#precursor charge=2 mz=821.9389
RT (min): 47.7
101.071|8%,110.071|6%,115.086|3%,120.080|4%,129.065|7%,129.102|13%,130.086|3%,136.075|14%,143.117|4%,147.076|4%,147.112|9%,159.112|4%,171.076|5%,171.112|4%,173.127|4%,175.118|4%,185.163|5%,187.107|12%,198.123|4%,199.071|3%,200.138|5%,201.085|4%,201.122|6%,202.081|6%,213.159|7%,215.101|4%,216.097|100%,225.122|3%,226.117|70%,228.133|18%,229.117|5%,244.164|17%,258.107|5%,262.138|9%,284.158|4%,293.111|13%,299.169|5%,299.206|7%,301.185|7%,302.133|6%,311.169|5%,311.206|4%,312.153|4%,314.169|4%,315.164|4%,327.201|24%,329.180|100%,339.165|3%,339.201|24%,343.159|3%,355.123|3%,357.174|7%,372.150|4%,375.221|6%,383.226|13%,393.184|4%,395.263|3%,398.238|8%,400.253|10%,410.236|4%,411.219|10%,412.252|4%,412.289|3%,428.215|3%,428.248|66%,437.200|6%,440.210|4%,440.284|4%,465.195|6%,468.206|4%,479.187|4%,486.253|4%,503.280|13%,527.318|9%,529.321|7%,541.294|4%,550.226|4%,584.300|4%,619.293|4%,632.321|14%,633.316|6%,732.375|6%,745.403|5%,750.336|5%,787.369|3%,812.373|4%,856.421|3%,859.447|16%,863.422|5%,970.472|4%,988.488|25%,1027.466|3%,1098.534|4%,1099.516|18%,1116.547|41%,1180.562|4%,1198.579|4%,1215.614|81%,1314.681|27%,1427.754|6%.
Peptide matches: {"TNLVVQENIEQLDK": "99%"}
PTMs: none
Formula: C70H119N19O26
Matched intensity: 65%
Cleavages seen: 12 of 13
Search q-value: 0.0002
From protein: Reticulocalbin-3 (LOC116295890, A0A6P8HTJ0)
Location: 192-205
Measured neutral mass: 1641.863 Da
Termini: one end was not made by the enzyme
Order not fixed by the main ion series: T1-N2
What each peak is: 147.112 y(1), 262.138 y(2), 375.221 y(3), 503.280 y(4), 632.321 y(5), 745.403 y(6), 859.447 y(7), 988.488 y(8), 1116.547 y(9), 1215.614 y(10), 1314.681 y(11), 1427.754 y(12), 216.097 b(2), 329.180 b(3), 428.248 b(4), 527.318 b(5), 129.102 y(1)-H2O, 130.086 y(1)-NH3, 486.253 y(4)-NH3, 970.472 y(8)-H2O, 1098.534 y(9)-H2O, 1099.516 y(9)-NH3, 1198.579 y(10)-NH3, 199.071 b(2)-NH3, 311.169 b(3)-H2O, 312.153 b(3)-NH3, 410.236 b(4)-H2O, 411.219 b(4)-NH3, 301.185 a(3), 400.253 a(4), 185.163 internal LV-CO, 200.138 internal NL-CO, 201.122 internal LD-CO, 213.159 internal LV, 228.133 internal NL, 229.117 internal LD, 258.107 internal QE, 327.201 internal NLV, 339.165 internal VQE-H2O, 357.174 internal VQE, 372.150 internal QEN, 440.284 internal LVVQ, 101.071 immonium Q

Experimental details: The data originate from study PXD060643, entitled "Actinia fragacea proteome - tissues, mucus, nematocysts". Sample origin: Actinia fragacea. Experimental condition: extract: SDT buffer protein extract, trypsin digest. Digestion was done with trypsin. Spectra were acquired on Q Exactive HF.